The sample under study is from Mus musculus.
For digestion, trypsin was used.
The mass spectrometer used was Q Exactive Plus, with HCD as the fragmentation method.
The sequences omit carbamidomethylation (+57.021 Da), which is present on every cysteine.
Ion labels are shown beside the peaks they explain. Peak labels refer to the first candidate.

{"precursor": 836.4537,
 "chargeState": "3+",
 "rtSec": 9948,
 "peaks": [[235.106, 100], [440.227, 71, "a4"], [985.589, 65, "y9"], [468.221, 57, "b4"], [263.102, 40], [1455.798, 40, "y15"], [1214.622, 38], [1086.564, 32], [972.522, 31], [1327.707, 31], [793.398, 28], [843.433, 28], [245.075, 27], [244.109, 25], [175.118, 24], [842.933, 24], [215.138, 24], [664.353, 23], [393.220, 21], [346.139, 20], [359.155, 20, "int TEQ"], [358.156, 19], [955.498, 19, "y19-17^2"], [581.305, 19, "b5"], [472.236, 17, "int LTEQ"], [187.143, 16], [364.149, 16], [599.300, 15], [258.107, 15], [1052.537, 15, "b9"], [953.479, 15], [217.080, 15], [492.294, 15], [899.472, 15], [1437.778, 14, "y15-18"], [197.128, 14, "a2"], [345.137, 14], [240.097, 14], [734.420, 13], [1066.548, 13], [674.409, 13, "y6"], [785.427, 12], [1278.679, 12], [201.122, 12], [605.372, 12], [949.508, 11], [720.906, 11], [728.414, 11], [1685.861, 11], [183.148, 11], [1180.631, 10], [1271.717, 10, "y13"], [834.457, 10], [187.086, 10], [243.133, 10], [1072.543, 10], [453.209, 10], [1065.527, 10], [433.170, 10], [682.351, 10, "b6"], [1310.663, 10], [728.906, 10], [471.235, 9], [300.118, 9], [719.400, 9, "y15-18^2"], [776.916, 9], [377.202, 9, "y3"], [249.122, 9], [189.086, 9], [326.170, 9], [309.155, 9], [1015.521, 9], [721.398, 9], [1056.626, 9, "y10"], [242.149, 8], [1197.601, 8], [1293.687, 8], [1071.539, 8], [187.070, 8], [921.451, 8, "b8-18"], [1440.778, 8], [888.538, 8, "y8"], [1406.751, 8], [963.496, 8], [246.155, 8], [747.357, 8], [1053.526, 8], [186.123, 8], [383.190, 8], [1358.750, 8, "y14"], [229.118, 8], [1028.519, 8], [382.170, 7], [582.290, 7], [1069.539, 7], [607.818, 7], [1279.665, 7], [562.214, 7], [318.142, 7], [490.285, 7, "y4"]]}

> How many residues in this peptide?
It has 24 residues.

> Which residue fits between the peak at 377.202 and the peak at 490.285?
The interval measures 113.083 and matches leucine or isoleucine (L/I), residue mass 113.084.

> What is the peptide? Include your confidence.
* [Gln->pyro-Glu]-QIGWLTEQLPSGGTAPTLALLTEK	firm, 99%
Likely co-fragmented peptide: DFTSEQIDEILQNHTEIVFAR [z=3] - 175.118 -> y1 | 246.155 -> y2 | 263.102 -> b2 | 364.149 -> b3 | 393.220 -> y3 | 492.294 -> y4 | 605.372 -> y5 | 734.420 -> y6 | 972.522 -> y8 | 1086.564 -> y9 | 1214.622 -> y10 | 1327.707 -> y11